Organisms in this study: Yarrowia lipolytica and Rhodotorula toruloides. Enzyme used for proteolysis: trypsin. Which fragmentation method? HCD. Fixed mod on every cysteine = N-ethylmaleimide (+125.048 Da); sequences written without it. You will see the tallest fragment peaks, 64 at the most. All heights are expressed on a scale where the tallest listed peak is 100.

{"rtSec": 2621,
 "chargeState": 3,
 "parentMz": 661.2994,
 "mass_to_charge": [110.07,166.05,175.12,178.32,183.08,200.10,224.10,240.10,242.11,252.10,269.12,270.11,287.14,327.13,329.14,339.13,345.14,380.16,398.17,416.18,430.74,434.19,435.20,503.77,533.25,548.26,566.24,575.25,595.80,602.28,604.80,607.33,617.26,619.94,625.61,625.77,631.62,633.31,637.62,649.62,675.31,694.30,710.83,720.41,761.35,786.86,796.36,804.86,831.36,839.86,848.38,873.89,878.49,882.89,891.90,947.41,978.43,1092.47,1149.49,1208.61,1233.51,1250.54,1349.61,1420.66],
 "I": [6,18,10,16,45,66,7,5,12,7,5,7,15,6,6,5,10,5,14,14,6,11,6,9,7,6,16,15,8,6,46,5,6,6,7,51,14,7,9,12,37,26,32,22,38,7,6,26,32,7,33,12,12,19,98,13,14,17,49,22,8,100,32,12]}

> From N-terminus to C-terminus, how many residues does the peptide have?
Residue count: 18.

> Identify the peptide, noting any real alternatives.
AQSSSTAVTGNFHQMMER 0.99

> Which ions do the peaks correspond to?
1250.54 = y10+ | 891.90 = y16++ | 200.10 = b2+ | 625.77 = y10++ | 1149.49 = y9+ | 183.08 = b2-NH3+ | 761.35 = y13++ | 675.31 = y11++ | 848.38 = y15++ | 831.36 = y6+ | 1349.61 = y11+ | 710.83 = y12++ | 804.86 = y14++ | 694.30 = y5+ | 882.89 = y16-H2O++ | 1092.47 = y8+ | 566.24 = y4+ | 575.25 = y9++ | 287.14 = b3+ | 416.18 = y6++ | 978.43 = y7+ | 947.41 = y17-NH3++ | 175.12 = y1+ | 637.62 = y17+++ | 1233.51 = y10-NH3+ | 270.11 = b3-NH3+ | 435.20 = y3+ | 110.07 = imm H | 617.26 = y10-NH3++ | 269.12 = b3-H2O+